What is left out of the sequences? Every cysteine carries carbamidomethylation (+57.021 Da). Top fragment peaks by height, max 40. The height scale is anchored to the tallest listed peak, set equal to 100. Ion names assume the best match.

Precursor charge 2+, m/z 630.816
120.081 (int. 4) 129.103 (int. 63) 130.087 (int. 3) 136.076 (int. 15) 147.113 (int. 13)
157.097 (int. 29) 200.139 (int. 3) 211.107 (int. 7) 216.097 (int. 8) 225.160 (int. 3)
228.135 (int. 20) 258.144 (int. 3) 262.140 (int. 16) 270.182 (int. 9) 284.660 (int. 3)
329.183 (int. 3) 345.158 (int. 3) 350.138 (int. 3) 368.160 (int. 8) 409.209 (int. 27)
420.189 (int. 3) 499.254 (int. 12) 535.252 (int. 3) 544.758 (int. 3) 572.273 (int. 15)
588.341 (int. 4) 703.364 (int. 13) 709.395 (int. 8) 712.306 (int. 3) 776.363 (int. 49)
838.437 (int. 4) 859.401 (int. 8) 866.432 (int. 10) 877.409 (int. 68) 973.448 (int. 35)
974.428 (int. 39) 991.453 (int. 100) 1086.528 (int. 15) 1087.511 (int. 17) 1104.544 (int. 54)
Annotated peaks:
147.113: y1
262.140: y2
409.209: y3
572.273: y4
776.363: y6
877.409: y7
991.453: y8
1104.544: y9
157.097: b2
270.182: b3
130.087: y1-NH3
859.401: y7-H2O
973.448: y8-H2O
974.428: y8-NH3
1086.528: y9-H2O
1087.511: y9-NH3
129.103: a2
200.139: internal LN-CO
216.097: internal NT
228.135: internal LN
329.183: internal LNT
368.160: internal FGY
420.189: internal NTFG
120.081: imm. F
136.076: imm. Y
Peptide: GVLNTFGYFDK, probability 99%
PTMs: none
Chemical formula: C60H85N13O17
Intensity explained: 88%
Neutral mass: 1259.617 Da

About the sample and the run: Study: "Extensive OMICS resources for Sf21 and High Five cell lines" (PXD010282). Species listed for the study: Spodoptera frugiperda and Trichoplusia ni. Protease: trypsin. Fragment m/z values are singly charged equivalents where a charge could be assigned, and as recorded otherwise.